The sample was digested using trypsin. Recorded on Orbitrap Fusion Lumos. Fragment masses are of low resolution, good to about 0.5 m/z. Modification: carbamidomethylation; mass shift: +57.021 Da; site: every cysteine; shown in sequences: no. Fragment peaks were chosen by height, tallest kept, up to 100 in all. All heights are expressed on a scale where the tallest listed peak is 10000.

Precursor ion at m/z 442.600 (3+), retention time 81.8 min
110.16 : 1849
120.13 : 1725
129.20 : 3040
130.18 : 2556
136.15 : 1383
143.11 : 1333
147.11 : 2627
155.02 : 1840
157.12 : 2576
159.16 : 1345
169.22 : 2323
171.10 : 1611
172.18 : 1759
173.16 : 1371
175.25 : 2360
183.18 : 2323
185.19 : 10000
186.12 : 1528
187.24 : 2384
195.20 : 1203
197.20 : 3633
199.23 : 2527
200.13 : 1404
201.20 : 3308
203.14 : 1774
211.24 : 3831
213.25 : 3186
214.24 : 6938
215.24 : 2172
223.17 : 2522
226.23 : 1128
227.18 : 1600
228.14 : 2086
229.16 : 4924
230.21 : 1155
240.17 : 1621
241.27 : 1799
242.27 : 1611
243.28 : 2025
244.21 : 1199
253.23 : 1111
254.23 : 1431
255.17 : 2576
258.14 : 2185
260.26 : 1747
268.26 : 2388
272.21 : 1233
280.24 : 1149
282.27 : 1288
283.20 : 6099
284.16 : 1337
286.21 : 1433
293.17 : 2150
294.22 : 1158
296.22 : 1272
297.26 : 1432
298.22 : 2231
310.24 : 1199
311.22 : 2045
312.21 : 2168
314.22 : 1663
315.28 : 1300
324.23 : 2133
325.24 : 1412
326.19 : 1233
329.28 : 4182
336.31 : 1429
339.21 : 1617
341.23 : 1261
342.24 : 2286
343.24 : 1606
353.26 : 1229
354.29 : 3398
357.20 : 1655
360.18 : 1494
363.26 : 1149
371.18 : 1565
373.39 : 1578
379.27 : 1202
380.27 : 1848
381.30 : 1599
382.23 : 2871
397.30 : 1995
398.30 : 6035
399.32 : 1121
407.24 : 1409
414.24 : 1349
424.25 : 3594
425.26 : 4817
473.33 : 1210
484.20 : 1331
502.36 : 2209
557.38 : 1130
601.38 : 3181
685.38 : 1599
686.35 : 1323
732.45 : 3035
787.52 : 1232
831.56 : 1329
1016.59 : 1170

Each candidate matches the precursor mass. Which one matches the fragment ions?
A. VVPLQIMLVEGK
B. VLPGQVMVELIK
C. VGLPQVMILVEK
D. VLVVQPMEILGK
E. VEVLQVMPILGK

B fits best. How many b and y ions match? 3 for A, 13 for B, 6 for C, 8 for D and 6 for E.

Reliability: 99%
Fragment ions: {"129.20": "y1-H2O", "147.11": "y1", "185.19": "a2", "195.20": "b2-H2O", "213.25": "b2", "260.26": "y2", "282.27": "a3", "310.24": "b3", "354.29": "b7-H2O^2+", "363.26": "b7^2+", "373.39": "y3", "502.36": "y4", "557.38": "y10^2+", "601.38": "y5", "732.45": "y6", "831.56": "y7", "1016.59": "y9"}